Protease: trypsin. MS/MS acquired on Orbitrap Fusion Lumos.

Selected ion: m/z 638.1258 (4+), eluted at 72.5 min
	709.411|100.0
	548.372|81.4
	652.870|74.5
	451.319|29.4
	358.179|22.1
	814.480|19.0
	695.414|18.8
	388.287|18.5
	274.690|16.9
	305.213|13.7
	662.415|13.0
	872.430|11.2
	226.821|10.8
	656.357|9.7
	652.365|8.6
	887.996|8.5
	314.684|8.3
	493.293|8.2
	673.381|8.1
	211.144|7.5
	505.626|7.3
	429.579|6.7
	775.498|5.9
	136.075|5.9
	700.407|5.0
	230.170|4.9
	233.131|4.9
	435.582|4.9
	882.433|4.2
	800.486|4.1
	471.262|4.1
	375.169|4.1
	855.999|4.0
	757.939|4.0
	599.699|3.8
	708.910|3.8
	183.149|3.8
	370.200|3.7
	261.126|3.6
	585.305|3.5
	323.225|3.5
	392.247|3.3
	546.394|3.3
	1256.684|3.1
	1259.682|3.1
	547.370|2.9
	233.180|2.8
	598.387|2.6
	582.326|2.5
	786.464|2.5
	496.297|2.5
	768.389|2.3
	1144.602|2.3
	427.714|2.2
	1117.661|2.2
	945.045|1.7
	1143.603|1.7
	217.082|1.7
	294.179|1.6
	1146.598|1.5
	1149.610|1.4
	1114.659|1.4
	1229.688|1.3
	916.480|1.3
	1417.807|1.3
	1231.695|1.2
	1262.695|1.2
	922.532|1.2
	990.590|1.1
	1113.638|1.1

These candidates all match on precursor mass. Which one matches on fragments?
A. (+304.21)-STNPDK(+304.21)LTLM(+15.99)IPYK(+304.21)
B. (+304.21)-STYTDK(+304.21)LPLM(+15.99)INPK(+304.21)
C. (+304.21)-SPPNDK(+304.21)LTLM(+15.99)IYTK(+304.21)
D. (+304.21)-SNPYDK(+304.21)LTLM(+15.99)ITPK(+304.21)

B, that is, (+304.21)-STYTDK(+304.21)LPLM(+15.99)INPK(+304.21). How many b and y ions match? 3 for A, 16 for B, 3 for C and 4 for D.

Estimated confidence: 99%
Matched peaks: {"709.411": "b7²⁺", "548.372": "y2", "652.870": "b6²⁺", "451.319": "y1", "358.179": "internal PLM(+15.99)", "814.480": "b9²⁺", "274.690": "y2²⁺", "305.213": "cleaved tag", "662.415": "y3", "872.430": "b5", "656.357": "b3", "887.996": "b10²⁺", "493.293": "b2", "211.144": "internal LP", "775.498": "y4", "136.075": "Imm-Y", "700.407": "b7-H2O²⁺", "233.131": "internal LM(+15.99)-CO", "471.262": "internal LPLM(+15.99)", "375.169": "internal M(+15.99)IN", "757.939": "b8²⁺", "183.149": "internal LP-CO", "261.126": "internal LM(+15.99)", "585.305": "internal PLM(+15.99)IN", "392.247": "b1", "546.394": "internal K(+304.21)L", "217.082": "internal TD", "1417.807": "b7", "922.532": "y5"}